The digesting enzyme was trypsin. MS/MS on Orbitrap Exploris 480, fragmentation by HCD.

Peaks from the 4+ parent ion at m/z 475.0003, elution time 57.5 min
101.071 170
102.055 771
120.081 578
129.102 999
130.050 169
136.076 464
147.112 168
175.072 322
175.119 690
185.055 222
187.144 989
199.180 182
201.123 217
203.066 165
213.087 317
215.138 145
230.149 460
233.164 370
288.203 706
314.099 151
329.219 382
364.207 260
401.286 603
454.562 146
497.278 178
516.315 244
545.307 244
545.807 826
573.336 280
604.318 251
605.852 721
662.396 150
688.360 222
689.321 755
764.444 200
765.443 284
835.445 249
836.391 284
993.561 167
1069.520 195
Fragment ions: 175.119 -> y1; 288.203 -> y2; 401.286 -> y3; 516.315 -> y4; 573.336 -> y5; 688.360 -> y6; 230.149 -> b2; 329.219 -> b3; 102.055 -> imm(E)
Candidate sequences: {"TKVPTAHIMTEDGDLIR": "99%"}
Elemental formula: C81H137N23O27S | Calculated monoisotopic mass: 1895.9775 Da | Matched intensity: 29% | Cleavages seen: 8 of 16 | From protein: DNA-directed RNA polymerase subunit beta' (rpoC, A0A412Y7M5) | Location: 1074-1090 | Protein's organism: Bacteroides intestinalis | Order taken from the database: T1-K2, P4-E11